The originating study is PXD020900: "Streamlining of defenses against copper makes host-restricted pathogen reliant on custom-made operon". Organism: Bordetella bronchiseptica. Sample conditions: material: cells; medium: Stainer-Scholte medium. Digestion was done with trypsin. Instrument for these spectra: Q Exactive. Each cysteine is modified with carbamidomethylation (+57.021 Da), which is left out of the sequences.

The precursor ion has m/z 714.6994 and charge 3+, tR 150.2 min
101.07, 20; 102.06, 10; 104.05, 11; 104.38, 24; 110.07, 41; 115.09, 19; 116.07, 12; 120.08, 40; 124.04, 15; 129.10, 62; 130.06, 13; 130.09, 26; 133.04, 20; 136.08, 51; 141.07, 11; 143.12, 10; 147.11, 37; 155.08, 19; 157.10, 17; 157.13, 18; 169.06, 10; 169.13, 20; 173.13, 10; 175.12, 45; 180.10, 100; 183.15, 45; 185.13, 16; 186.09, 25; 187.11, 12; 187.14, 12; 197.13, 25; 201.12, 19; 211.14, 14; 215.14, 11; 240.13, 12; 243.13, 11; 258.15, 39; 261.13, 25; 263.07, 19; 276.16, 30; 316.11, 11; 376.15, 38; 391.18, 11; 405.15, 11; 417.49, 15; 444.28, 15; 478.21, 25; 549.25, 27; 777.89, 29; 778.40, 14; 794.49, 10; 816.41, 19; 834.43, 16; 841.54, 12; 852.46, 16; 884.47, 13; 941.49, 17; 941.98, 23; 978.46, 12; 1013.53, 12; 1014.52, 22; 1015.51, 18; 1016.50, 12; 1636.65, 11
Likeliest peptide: IM(+15.99)DVLGRPIDEAGPIASDEK (confident)
Modifications: oxidation on M2
Molecular formula: C91H152N24O33S
Precursor mass error: +4.2 ppm
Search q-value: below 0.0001
Protein: ATP synthase subunit beta (atpD, Q7WEM9)
Position in protein: 93-112
Organism: Bordetella bronchiseptica
Precursor neutral mass: 2141.076 Da
Order not shown by the fragments: I1-M2, G6-D10, E11-A12, G13-I15
What each peak is: 147.11 y1, 276.16 y2, 391.18 y3, 478.21 y4, 549.25 y5, 816.41 y8, 1016.50 y10, 777.89 y15^2, 834.43 y16^2, 941.49 y18^2, 261.13 b2, 376.15 b3, 129.10 y1-H2O, 130.09 y1-NH3, 258.15 y2-H2O, 197.13 b2-CH4SO, 316.11 int. DEA, 102.06 Imm-E, 104.05 Imm-M